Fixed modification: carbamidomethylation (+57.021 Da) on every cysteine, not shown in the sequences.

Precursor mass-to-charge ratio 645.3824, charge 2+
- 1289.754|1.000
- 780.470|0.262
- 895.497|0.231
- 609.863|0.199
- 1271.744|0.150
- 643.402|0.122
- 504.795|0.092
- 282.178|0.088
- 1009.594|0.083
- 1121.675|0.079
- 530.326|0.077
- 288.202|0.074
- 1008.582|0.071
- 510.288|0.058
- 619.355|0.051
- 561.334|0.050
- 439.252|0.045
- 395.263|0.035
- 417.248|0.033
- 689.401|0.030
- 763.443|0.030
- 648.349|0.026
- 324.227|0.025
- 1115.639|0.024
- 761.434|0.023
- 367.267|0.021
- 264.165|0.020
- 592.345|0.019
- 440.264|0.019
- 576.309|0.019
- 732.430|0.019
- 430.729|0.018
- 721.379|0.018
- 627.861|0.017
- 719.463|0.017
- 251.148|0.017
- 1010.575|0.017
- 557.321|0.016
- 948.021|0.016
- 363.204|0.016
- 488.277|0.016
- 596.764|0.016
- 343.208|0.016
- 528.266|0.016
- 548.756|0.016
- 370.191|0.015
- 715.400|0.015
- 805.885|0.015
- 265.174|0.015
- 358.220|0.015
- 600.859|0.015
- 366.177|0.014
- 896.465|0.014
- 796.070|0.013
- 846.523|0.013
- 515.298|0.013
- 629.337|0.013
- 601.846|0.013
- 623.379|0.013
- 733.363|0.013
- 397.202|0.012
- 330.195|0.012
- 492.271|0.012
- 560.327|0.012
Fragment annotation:
- 288.20: y2
- 417.25: y3
- 530.33: y4
- 643.40: y5
- 780.47: y6
- 895.50: y7
- 1008.58: y8
- 504.80: y8++
- 1121.68: y9
- 561.33: y9++
- 609.86: y10++
- 282.18: b3
- 395.26: b4
- 510.29: b5
- 1115.64: b10
- 763.44: y6-NH3
- 439.25: y7-H2O++
- 600.86: y10-H2O++
- 629.34: b6-H2O
- 367.27: a4
- 1289.75: precursor
- 251.15: internal HL
- 324.23: internal PLL
- 366.18: internal LDH
- 576.31: internal PLLDH
Potential peptides:
  APLLDHLIELR (confidence 0.99)
Modifications: none
Monoisotopic mass: 1288.7503 Da
Precursor error: -0.1 ppm
Bond coverage: 10 of 10
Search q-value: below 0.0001
Residues the ladder does not order: none

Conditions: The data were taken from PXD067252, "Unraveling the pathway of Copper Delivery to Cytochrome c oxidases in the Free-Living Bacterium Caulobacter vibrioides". Sample organism: Caulobacter vibrioides NA1000. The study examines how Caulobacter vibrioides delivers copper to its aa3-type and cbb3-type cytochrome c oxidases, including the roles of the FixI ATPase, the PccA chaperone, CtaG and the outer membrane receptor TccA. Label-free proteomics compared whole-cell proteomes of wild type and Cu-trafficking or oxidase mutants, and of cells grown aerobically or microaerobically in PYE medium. Conditions of this sample: strain: NA1000; material: whole cells. Enzyme used for proteolysis: trypsin. The data come from timsTOF Pro.